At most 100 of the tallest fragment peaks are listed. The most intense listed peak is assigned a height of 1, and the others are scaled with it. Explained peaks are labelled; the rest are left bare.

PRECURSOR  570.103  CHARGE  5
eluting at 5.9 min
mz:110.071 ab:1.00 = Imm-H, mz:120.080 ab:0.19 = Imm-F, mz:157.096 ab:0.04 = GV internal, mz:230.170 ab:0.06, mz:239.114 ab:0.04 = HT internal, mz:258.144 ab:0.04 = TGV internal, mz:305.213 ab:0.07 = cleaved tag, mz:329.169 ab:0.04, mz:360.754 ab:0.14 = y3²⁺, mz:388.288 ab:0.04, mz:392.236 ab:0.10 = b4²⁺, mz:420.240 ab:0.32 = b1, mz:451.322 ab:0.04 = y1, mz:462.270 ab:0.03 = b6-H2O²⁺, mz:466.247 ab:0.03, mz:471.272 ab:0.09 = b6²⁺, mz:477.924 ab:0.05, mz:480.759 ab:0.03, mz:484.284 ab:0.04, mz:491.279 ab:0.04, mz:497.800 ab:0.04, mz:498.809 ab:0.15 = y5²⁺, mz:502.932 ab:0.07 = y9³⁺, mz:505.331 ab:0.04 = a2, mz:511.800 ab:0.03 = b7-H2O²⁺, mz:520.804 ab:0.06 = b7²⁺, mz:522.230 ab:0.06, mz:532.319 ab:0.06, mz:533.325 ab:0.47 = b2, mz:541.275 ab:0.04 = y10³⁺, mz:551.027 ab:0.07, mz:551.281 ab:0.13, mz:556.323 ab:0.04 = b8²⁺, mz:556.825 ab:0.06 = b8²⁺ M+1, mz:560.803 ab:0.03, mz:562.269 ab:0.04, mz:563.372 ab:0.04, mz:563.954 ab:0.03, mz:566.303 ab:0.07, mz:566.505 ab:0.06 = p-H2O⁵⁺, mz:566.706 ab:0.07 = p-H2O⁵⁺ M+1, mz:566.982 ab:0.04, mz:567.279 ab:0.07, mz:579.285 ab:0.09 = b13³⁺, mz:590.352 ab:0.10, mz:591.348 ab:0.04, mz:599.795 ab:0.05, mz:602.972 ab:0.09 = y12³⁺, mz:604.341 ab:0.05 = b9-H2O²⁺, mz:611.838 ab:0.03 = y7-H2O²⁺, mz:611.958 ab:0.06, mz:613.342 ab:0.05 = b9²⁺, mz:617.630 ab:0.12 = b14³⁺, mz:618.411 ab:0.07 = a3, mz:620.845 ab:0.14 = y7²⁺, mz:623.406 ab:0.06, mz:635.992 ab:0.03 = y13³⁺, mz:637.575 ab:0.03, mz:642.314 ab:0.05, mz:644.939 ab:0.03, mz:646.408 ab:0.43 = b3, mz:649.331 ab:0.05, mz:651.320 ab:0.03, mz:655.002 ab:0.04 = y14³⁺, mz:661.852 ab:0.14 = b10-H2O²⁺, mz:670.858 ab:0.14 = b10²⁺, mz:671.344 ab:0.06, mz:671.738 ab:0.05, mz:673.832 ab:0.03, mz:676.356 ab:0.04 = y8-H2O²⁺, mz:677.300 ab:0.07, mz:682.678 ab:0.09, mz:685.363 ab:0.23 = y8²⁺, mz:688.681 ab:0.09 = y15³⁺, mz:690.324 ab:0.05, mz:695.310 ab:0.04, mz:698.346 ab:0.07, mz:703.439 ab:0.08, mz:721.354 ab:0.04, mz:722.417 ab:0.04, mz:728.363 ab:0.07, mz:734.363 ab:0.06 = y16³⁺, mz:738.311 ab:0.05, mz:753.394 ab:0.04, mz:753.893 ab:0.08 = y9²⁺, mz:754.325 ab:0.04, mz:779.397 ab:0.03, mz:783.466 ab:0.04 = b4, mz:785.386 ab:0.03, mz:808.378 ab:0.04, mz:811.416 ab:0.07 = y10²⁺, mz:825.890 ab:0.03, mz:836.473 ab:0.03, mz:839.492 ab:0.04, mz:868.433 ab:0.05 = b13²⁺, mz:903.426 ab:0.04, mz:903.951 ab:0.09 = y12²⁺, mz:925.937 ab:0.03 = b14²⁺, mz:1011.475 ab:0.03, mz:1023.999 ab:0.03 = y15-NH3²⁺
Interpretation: [+304.2071]-DLIHTGVANDHEEDFELRK[+304.2071], probability 99%
Modifications: a TMTpro tag on the N-terminus and a TMTpro tag on K19 | Elemental formula: C112[13C]14H198N30[15N]4O40 | Explained intensity: 68% | Backbone bonds with an ion: 16 of 18 | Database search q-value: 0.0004 | Species: Homo sapiens

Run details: Source species: Homo sapiens. Conditions of this sample: run type: fraction series; material: spinal cord tissue; extract: high-pH reversed-phase peptide fraction; fraction: 62. The protein sample was treated with trypsin for digestion. The instrument was Orbitrap Astral, and the fragmentation method was HCD.